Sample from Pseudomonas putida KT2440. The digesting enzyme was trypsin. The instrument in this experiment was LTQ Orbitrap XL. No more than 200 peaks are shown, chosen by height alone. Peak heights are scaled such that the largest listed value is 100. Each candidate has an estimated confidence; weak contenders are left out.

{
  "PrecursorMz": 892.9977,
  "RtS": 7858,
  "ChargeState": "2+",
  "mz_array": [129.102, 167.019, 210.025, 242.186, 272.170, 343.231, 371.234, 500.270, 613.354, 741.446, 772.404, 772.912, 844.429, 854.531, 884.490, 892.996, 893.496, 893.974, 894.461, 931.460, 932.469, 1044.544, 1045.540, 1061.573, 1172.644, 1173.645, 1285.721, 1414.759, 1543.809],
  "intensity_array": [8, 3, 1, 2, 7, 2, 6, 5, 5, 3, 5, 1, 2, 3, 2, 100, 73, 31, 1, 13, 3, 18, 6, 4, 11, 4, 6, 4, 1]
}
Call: LKEELKLSNVMEVPR
How sure: probable
PTMs: none
Chemical formula: C78H137N21O24S
Cleavages seen: 10 of 14
From protein: Large ribosomal subunit protein uL5 (rplE, Q88QM3)
Precursor neutral mass: 1783.981 Da
Marked peaks: 892.996 = p 2+, 893.496 = p 2+ isotope, 1044.544 = y(9), 931.460 = y(8), 1172.644 = y(10), 272.170 = y(2), 1045.540 = y(9) isotope, 371.234 = b(3), 1285.721 = b(11), 613.354 = b(5), 500.270 = b(4), 772.404 = y(13) 2+, 1414.759 = b(12), 1173.645 = y(10) isotope, 854.531 = b(7), 741.446 = b(6), 932.469 = y(8) isotope, 884.490 = p-NH3 2+, 242.186 = b(2), 343.231 = a(3), 844.429 = y(7), 772.912 = y(13) 2+ isotope, 1543.809 = y(13)